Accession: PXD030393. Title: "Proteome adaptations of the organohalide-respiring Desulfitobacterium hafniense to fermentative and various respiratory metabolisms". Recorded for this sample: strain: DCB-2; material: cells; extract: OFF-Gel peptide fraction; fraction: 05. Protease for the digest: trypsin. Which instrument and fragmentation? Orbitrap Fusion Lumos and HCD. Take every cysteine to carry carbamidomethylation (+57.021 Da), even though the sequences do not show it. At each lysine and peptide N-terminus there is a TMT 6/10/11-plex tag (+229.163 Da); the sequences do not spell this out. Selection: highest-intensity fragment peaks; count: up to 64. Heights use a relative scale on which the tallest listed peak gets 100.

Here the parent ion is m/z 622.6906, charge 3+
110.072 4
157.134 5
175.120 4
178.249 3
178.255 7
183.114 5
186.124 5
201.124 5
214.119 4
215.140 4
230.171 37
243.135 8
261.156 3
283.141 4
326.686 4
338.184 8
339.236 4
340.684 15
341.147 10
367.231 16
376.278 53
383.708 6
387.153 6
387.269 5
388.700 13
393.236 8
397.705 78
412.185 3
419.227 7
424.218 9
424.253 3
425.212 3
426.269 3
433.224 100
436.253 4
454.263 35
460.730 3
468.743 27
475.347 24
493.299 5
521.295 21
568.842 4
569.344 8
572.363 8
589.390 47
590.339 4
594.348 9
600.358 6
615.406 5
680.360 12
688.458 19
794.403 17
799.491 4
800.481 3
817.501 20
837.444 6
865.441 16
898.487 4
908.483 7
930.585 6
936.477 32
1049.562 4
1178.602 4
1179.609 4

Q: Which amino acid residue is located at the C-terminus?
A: Lysine, i.e. K.

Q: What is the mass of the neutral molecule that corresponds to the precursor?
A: The m/z less the proton mass (1.00728), all multiplied by 3, is 1865.050 Da.

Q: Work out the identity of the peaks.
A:
  376.278 y1 +K
  475.347 y2 +V
  589.390 y3 +N
  688.458 y4 +V
  817.501 y5 +E
  930.585 y6 +I
  367.231 b1 +H
  454.263 b2 +S
  680.360 b4 +PE
  340.684 b4++
  794.403 b5 +N
  397.705 b5++
  865.441 b6 +A
  433.224 b6++
  936.477 b7 +A
  468.743 b7++
  1049.562 b8 +I
  1178.602 b9 +E
  572.363 y3-NH3
  799.491 y5-H2O
  800.481 y5-NH3
  436.253 b2-H2O
  388.700 b5-H2O++
  424.218 b6-H2O++
  339.236 a1
  426.269 a2
  837.444 a6
  908.483 a7
  186.124 internal-VN-CO
  214.119 internal-VN
  215.140 internal-IE-CO
  243.135 internal-IE
  341.147 internal-PEN
  412.185 internal-PENA
  110.072 imm. H
  230.171 intact tag
  1179.609 b9 isotope

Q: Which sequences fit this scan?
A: HSPENAAIEVNVK, 99%

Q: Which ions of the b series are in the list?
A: b1, b2, b4, b5, b6, b7, b8 and b9.

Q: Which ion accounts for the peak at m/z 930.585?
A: Ion: y6. m/z: 930.585. Corresponds to the last 6 residues (IEVNVK), charge 1+.